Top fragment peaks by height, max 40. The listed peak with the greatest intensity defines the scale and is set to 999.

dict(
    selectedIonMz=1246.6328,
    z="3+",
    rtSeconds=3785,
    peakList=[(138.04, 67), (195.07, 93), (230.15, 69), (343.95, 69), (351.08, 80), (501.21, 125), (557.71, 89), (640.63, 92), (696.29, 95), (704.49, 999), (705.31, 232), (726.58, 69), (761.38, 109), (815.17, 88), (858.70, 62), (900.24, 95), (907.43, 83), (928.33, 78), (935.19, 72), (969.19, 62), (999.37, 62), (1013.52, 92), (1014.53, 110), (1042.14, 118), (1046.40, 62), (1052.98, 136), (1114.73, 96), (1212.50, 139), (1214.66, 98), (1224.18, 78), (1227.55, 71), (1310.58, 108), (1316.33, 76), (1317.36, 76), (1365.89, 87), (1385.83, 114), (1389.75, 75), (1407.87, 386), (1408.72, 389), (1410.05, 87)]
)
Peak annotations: [(138.04, "y2++ +QK"), (501.21, "y4+ +PE"), (1013.52, "y9+"), (1114.73, "y10+ +T"), (557.71, "y10++"), (1310.58, "y12+ +PV"), (1407.87, "y13+ +P"), (704.49, "y13++"), (230.15, "b2+ +TQ"), (761.38, "b8+"), (1214.66, "b24++"), (928.33, "b10-H2O+"), (1408.72, "y13+ M+1")]
Proposed peptides:
#1 TQTGANTSGQIQETNSGVNLDTLPPVTPSLSKPEQK, 90%
Modified residues: none | Calculated mass: 3736.8755 Da | Precursor error: +0.3 ppm | Intensity explained: 52% | Cleavages seen: 8 of 35 | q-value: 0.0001 | Source protein: acetyl-CoA carboxylase (LOC108715603, A0A1L8HZX3) | Protein positions: 68-103 | Precursor neutral mass: 3736.877 Da | Stretches of unproven order: T1-Q2, T3-S8, G9-L23, P25-V26, P28-K32, P33-E34, Q35-K36

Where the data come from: organism=Xenopus laevis. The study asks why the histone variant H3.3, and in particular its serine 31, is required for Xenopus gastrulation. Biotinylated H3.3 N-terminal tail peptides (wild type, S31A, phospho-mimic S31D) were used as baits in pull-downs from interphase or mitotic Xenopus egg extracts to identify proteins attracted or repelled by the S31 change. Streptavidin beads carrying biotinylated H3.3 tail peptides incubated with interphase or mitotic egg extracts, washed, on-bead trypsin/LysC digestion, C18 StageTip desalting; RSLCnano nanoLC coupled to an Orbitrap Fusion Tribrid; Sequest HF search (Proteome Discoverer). Sample conditions: material: egg extract; extract: biotinylated H3.3 N-terminal tail peptide pull-down, streptavidin beads. Proteolysis: trypsin. Spectra were acquired by HCD fragmentation. Fragment m/z values are accurate only to about 0.5.